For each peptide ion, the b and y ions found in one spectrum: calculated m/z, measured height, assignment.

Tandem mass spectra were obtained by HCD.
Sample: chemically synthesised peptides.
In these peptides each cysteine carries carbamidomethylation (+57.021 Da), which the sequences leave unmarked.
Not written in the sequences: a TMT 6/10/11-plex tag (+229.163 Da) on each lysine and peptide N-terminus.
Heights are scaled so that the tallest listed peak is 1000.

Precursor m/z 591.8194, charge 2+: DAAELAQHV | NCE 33
* 255.145 -> 1000 = y2,
* 345.197 -> 70 = b1,
* 383.204 -> 60 = y3,
* 416.234 -> 30 = b2,
* 454.241 -> 50 = y4,
* 487.271 -> 90 = b3,
* 533.280 -> 450 = b8 2+,
* 567.325 -> 40 = y5,
* 616.314 -> 460 = b4,
* 729.398 -> 410 = b5,
* 800.435 -> 650 = b6,
* 928.494 -> 960 = b7

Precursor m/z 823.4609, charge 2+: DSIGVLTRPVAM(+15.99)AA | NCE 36
* 161.092 -> 80 = y2,
* 308.127 -> 80 = y3,
* 345.197 -> 1000 = b1,
* 379.165 -> 30 = y4,
* 432.229 -> 690 = b2,
* 536.322 -> 430 = b8 2+,
* 545.313 -> 450 = b3,
* 575.286 -> 90 = y6,
* 584.848 -> 40 = b9 2+,
* 602.335 -> 480 = b4,
* 634.382 -> 90 = b10 2+,
* 651.366 -> 20 = y13 2+,
* 669.901 -> 190 = b11 2+,
* 701.403 -> 720 = b5,
* 743.418 -> 50 = b12 2+,
* 778.937 -> 60 = b13 2+,
* 814.487 -> 500 = b6,
* 915.535 -> 170 = b7,
* 945.519 -> 50 = y9,
* 1071.636 -> 40 = b8,
* 1101.609 -> 90 = y11,
* 1214.693 -> 30 = y12,
* 1301.725 -> 50 = y13

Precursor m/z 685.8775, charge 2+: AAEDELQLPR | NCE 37
* 175.119 -> 230 = y1,
* 272.172 -> 470 = y2,
* 301.207 -> 400 = b1,
* 372.244 -> 190 = b2,
* 385.256 -> 140 = y3,
* 501.287 -> 230 = b3,
* 513.314 -> 80 = y4,
* 616.314 -> 730 = b4,
* 626.398 -> 350 = y5,
* 745.357 -> 1000 = b5,
* 755.441 -> 660 = y6,
* 858.441 -> 500 = b6,
* 870.468 -> 180 = y7,
* 986.499 -> 530 = b7,
* 999.511 -> 100 = y8,
* 1070.548 -> 230 = y9,
* 1099.583 -> 110 = b8

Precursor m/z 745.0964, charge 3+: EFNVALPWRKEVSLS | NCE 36
* 106.050 -> 43 = y1,
* 219.134 -> 57 = y2,
* 359.213 -> 428 = b1,
* 506.281 -> 186 = b2,
* 620.324 -> 700 = b3,
* 665.888 -> 414 = y9 2+,
* 671.877 -> 100 = b9 2+,
* 719.393 -> 628 = b4,
* 722.430 -> 86 = y10 2+,
* 757.948 -> 171 = y11 2+,
* 790.430 -> 1000 = b5,
* 807.482 -> 129 = y12 2+,
* 864.504 -> 214 = y13 2+,
* 891.535 -> 114 = y6,
* 903.514 -> 500 = b6,
* 938.038 -> 343 = y14 2+,
* 1008.078 -> 57 = b13 2+,
* 1330.768 -> 129 = y9

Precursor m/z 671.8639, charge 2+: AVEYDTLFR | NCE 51
* 175.119 -> 910 = y1,
* 301.207 -> 1000 = b1,
* 322.187 -> 130 = y2,
* 400.276 -> 550 = b2,
* 435.271 -> 60 = y3,
* 529.318 -> 780 = b3,
* 536.319 -> 250 = y4,
* 692.382 -> 130 = b4,
* 807.409 -> 400 = b5,
* 814.409 -> 10 = y6,
* 1042.520 -> 10 = y8

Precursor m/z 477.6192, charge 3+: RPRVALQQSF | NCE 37
* 166.086 -> 490 = y1,
* 193.639 -> 20 = b1 2+,
* 253.118 -> 190 = y2,
* 320.216 -> 30 = b3 2+,
* 369.750 -> 30 = b4 2+,
* 386.271 -> 50 = b1,
* 405.269 -> 110 = b5 2+,
* 461.811 -> 390 = b6 2+,
* 525.840 -> 1000 = b7 2+,
* 589.870 -> 310 = b8 2+,
* 633.386 -> 40 = b9 2+,
* 809.531 -> 10 = b5,
* 922.615 -> 40 = b6,
* 1050.673 -> 20 = b7

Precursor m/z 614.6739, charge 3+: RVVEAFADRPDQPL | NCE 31
* 132.102 -> 57 = y1,
* 193.639 -> 38 = b1 2+,
* 229.155 -> 1000 = y2,
* 243.174 -> 19 = b2 2+,
* 292.708 -> 38 = b3 2+,
* 357.229 -> 321 = b4 2+,
* 386.271 -> 19 = b1,
* 392.748 -> 151 = b5 2+,
* 466.282 -> 113 = b6 2+,
* 501.800 -> 94 = b7 2+,
* 559.314 -> 359 = b8 2+,
* 637.364 -> 113 = b9 2+,
* 713.451 -> 38 = b4,
* 725.394 -> 94 = y6,
* 743.404 -> 661 = b11 2+,
* 784.488 -> 38 = b5,
* 807.433 -> 566 = b12 2+,
* 840.421 -> 57 = y7,
* 911.458 -> 76 = y8,
* 1058.526 -> 38 = y9,
* 1129.564 -> 57 = y10